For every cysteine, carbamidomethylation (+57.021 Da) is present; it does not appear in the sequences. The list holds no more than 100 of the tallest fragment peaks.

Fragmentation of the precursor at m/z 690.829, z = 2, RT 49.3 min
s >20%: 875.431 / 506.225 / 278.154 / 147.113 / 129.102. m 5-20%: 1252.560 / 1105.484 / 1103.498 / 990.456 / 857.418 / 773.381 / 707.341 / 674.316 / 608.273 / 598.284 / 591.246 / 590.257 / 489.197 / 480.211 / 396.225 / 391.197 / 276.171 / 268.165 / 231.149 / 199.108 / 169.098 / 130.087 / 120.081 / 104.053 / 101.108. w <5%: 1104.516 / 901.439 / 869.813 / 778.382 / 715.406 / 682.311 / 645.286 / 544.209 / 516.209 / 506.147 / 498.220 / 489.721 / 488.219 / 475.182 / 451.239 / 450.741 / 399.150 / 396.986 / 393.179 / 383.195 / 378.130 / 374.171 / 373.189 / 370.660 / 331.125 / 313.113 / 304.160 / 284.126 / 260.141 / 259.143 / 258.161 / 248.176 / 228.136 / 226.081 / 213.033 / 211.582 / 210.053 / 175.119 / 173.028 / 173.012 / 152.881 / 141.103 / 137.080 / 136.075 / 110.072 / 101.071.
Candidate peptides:
- KFDDPAVQSDMK, 0.99
Bond coverage: 11 of 11; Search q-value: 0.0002; Species: Caenorhabditis elegans; Observed mass: 1379.643 Da
Explained peaks:
- y1-H2O+, 129.10
- y8+, 875.43
- y2+, 278.15
- b4+, 506.23
- y1+, 147.11
- y5+, 608.27
- y10+, 1105.48
- internal PAVQSD, 598.28
- y4+, 480.21
- y11+, 1252.56
- y1-NH3+, 130.09
- b7+, 773.38
- b3+, 391.20
- b10+, 1103.50
- immonium F, 120.08
- y6+, 707.34
- a1+, 101.11
- y9+, 990.46
- b2+, 276.17
- y5-NH3+, 591.25
- immonium M, 104.05
- b6+, 674.32
- internal PAVQ, 396.23
- b4-NH3+, 489.20
- y5-H2O+, 590.26
- internal PA, 169.10
- internal PAV, 268.17
- y8-H2O+, 857.42
- internal VQ, 228.14
- internal DDPA, 399.15
- internal FDD, 378.13
- y3+, 393.18
- b4-H2O+, 488.22
- internal QSD, 331.13
- immonium Q, 101.07
- b2-H2O+, 258.16
- y7+, 778.38
- internal QSD-H2O, 313.11
- internal DPAV, 383.20
- y2-H2O+, 260.14
- b3-H2O+, 373.19
- parent-NH3++, 682.31
- b8+, 901.44
- b2-NH3+, 259.14
- internal DPA, 284.13
- a2+, 248.18
- internal PA-CO, 141.10
- b3-NH3+, 374.17
- internal FDDP, 475.18

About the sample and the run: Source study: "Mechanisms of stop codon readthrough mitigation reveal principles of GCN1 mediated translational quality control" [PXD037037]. The study's record names Caenorhabditis elegans and Homo sapiens. The study examines how metazoan cells clear proteins made by stop codon readthrough into the 3′UTR, involving the BAG6 chaperone complex and the ribosome collision sensor GCN1. Proteomics covers affinity pull-downs (GFP-Trap interactome and mRNA pull-down of a YFP reporter) from C. elegans and samples from human HEK293 cells. The enzyme used for digestion was trypsin. Instrument = Q Exactive HF; fragmentation = HCD.